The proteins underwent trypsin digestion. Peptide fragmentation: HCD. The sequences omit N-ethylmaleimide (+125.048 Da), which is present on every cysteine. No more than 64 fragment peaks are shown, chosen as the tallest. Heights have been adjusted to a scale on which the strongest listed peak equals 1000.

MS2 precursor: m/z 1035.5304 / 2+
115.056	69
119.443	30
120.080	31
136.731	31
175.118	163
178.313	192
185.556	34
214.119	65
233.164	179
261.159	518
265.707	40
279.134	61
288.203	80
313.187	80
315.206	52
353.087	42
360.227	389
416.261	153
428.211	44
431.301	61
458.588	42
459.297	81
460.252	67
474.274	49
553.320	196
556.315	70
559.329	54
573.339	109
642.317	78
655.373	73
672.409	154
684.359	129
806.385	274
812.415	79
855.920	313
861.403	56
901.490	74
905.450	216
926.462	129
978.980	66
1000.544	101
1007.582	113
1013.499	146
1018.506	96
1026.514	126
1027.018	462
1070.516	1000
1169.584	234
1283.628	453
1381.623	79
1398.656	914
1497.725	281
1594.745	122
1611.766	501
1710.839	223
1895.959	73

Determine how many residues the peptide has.
It has 18 residues.

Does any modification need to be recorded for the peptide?
No modification to report.

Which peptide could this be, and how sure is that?
IFVVNVDNVGSNQMHQIR (confidence 0.99)

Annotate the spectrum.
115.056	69 ?
119.443	30 ?
120.080	31 immonium F
136.731	31 ?
175.118	163 y1
178.313	192 ?
185.556	34 ?
214.119	65 int(VN)
233.164	179 a2
261.159	518 b2
265.707	40 ?
279.134	61 ?
288.203	80 y2
313.187	80 int(VVN)
315.206	52 ?
353.087	42 ?
360.227	389 b3
416.261	153 y3
428.211	44 int(VNVD)
431.301	61 a4
458.588	42 ?
459.297	81 b4
460.252	67 int(FVVN)
474.274	49 ?
553.320	196 y4
556.315	70 b5-NH3
559.329	54 ?
573.339	109 b5
642.317	78 y11++
655.373	73 b6-NH3
672.409	154 b6
684.359	129 y5
806.385	274 y14++
812.415	79 y6
855.920	313 y15++
861.403	56 ?
901.490	74 ?
905.450	216 y16++
926.462	129 y7
978.980	66 y17++
1000.544	101 b9
1007.582	113 ?
1013.499	146 y8
1018.506	96 ?
1026.514	126 precursor-H2O++
1027.018	462 precursor-NH3++
1070.516	1000 y9
1169.584	234 y10
1283.628	453 y11
1381.623	79 y12-NH3
1398.656	914 y12
1497.725	281 y13
1594.745	122 y14-NH3
1611.766	501 y14
1710.839	223 y15
1895.959	73 b17

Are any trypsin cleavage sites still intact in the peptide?
Zero.

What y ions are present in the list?
y1, y2, y3, y4, y5, y6, y7, y8, y9, y10, y11, y12, y13, y14, y15, y16 and y17.

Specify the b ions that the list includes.
b2, b3, b4, b5, b6, b9 and b17.

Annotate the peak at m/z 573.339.
The peak at m/z 573.339 is b5: the first 5 residues (IFVVN), charge 1+.